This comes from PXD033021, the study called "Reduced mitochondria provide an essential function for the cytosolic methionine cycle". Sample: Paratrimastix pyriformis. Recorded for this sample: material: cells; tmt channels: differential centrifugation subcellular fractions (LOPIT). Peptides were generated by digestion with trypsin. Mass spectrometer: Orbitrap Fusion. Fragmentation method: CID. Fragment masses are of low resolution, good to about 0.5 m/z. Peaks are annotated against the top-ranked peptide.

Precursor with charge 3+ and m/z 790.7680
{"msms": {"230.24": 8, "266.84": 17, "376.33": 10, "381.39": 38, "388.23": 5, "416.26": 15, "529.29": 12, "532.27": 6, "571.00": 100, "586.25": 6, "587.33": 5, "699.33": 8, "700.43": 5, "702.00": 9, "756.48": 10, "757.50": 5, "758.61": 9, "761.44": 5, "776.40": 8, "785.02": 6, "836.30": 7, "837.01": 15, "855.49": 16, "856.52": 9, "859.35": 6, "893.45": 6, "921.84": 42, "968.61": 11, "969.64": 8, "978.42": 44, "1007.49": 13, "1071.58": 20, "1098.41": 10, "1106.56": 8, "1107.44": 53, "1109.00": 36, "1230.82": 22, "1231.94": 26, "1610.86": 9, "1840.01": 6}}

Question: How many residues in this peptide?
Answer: 16 residues long.

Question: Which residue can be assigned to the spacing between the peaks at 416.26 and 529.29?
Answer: The two peaks differ by 113.03; this matches leucine or isoleucine (L/I), residue mass 113.08.

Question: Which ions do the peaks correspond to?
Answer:
* 376.33 = y1
* 532.27 = y2
* 266.84 = y2++
* 761.44 = y4
* 381.39 = y4++
* 571.00 = y7++
* 702.00 = y9++
* 758.61 = y10++
* 836.30 = y12++
* 893.45 = y13++
* 921.84 = y14++
* 978.42 = y15++
* 416.26 = b1
* 529.29 = b2
* 586.25 = b3
* 699.33 = b4
* 756.48 = b5
* 855.49 = b6
* 968.61 = b7
* 1230.82 = b9
* 859.35 = y5-NH3
* 388.23 = a1
* 785.02 = parent-H2O+++
* 757.50 = b5 iso1
* 856.52 = b6 iso1
* 969.64 = b7 iso1

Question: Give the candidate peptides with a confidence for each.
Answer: [TMT6plex]-WLGLGVIFDTYDNDRK[TMT6plex]
Confidence in the match: high, 99%

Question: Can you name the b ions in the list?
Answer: b1, b2, b3, b4, b5, b6, b7 and b9.

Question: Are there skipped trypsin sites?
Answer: The count is 1, after R15.

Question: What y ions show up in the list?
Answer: y1, y2, y4, y7, y9, y10, y12, y13, y14 and y15.

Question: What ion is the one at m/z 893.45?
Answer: m/z 893.45 represents y13++, namely the last 13 residues (LGVIFDTYDNDRK), charge 2+.